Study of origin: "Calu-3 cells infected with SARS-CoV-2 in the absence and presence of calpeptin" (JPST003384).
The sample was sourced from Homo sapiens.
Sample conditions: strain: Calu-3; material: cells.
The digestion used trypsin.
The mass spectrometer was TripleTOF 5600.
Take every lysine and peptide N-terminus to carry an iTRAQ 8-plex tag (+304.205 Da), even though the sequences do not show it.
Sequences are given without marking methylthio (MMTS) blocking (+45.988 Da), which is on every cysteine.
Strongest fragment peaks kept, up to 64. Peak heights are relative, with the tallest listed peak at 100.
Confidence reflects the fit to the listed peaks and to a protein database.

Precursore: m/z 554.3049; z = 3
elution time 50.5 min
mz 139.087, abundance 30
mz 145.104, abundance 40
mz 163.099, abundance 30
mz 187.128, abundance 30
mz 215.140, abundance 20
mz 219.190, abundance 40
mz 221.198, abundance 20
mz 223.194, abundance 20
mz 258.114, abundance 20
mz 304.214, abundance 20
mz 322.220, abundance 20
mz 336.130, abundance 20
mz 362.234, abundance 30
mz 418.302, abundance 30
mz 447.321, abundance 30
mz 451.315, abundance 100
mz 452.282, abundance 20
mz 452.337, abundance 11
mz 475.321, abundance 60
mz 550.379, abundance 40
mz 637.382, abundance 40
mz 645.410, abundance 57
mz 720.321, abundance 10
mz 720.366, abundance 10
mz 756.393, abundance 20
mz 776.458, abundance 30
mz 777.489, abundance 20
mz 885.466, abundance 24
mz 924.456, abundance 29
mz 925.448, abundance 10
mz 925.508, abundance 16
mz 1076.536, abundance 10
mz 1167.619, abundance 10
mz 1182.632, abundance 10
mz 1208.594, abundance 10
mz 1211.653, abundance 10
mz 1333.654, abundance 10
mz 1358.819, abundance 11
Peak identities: 362.23 is b1 | 447.32 is a2 | 451.32 is y1 | 475.32 is b2 | 637.38 is y3 | 776.46 is b5 | 925.45 is b6
Proposed peptide: GLLGMCVGEK
Reliability: firm, 99%
Mods: only the fixed ones; Molecular formula: C57[13C]14H125N17[15N]2O19S3; Share of listed intensity explained: 31%; Bond coverage: 6 of 9; Organism: Homo sapiens